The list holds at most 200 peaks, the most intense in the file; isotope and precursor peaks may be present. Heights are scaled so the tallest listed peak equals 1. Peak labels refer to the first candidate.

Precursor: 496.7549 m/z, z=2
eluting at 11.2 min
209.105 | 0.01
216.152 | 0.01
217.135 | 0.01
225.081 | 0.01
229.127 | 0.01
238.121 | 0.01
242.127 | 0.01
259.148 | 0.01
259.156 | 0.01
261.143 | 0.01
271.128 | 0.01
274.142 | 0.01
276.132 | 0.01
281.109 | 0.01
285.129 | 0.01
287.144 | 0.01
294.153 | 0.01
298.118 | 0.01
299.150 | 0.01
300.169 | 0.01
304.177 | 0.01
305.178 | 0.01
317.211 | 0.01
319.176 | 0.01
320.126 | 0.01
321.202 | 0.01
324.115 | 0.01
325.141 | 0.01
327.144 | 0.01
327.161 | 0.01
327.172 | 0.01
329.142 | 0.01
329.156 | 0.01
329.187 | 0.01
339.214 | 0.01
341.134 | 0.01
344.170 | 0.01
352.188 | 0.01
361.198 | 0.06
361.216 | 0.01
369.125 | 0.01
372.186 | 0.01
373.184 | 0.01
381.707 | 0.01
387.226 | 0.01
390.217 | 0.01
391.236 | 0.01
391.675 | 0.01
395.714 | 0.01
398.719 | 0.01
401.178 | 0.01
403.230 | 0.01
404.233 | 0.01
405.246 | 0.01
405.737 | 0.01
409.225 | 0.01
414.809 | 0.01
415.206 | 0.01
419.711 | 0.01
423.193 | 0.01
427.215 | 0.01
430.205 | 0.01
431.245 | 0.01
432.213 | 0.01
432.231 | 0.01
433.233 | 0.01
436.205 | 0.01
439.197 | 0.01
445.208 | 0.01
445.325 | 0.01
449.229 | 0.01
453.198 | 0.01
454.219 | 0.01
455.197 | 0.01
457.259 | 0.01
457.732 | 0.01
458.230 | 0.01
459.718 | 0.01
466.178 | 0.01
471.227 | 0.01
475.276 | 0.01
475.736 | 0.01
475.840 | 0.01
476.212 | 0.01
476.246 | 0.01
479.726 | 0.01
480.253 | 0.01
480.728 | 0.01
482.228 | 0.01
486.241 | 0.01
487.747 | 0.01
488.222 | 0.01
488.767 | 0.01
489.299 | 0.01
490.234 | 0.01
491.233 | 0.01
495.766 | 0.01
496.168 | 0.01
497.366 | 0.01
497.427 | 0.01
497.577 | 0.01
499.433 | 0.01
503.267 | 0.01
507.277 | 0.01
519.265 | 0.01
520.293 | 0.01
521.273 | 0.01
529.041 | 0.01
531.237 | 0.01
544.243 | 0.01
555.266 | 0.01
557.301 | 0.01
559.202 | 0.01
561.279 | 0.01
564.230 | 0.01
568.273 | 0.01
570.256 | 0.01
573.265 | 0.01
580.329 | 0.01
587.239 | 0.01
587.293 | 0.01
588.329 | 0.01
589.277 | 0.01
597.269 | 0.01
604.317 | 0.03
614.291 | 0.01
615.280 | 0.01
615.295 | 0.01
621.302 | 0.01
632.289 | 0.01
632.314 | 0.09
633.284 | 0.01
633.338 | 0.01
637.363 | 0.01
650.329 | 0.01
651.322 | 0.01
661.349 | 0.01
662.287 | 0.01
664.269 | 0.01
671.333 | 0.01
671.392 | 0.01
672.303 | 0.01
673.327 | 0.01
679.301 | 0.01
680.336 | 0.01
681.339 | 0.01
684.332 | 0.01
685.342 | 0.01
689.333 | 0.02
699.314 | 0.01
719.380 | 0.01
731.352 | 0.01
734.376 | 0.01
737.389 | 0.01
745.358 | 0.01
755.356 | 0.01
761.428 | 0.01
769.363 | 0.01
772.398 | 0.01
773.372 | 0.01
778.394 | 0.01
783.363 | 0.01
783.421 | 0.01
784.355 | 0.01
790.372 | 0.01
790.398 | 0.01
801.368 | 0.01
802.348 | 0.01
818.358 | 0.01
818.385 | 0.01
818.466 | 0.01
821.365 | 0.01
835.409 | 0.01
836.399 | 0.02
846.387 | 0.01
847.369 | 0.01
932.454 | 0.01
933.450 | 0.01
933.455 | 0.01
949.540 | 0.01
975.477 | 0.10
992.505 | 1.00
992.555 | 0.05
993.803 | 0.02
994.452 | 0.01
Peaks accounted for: b_2-NH3 287.144 | b_2 304.177 | b_2 isotope 305.178 | y_2-NH3 344.170 | y_2 361.198 | b_6-NH3^2+ 401.178 | a_3 404.233 | b_3-NH3 415.206 | b_3 432.231 | b_3 isotope 433.233 | a_4 475.276 | b_4-NH3 486.241 | precursor-H2O^2+ 487.747 | y_3 490.234 | y_3 isotope 491.233 | b_4 503.267 | y_4-NH3 544.243 | y_4 561.279 | a_5 604.317 | b_5-H2O 614.291 | b_5-NH3 615.280 | b_5 632.314 | y_5-H2O 671.333 | y_5-NH3 672.303 | y_5 689.333 | a_6 790.398 | b_6-NH3 801.368 | b_6 818.385 | y_6 836.399 | precursor 992.505
Matches:
1. RFQAEWR [99%]
Modifications: none | Bonds covered: 6 of 6 | Taxon: Akkermansia muciniphila | Observed mass: 991.495 Da | Residues the ladder does not order: none

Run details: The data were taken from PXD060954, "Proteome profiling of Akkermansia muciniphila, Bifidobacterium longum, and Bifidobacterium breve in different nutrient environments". This sample is of Akkermansia muciniphila ATCC BAA-835 origin. The sample: strain: ATCC BAA-835; treatment: monoculture; medium: BHI base medium; material: cell pellet; time: 24 h. Proteolysis was carried out with trypsin. Instrument: timsTOF Pro.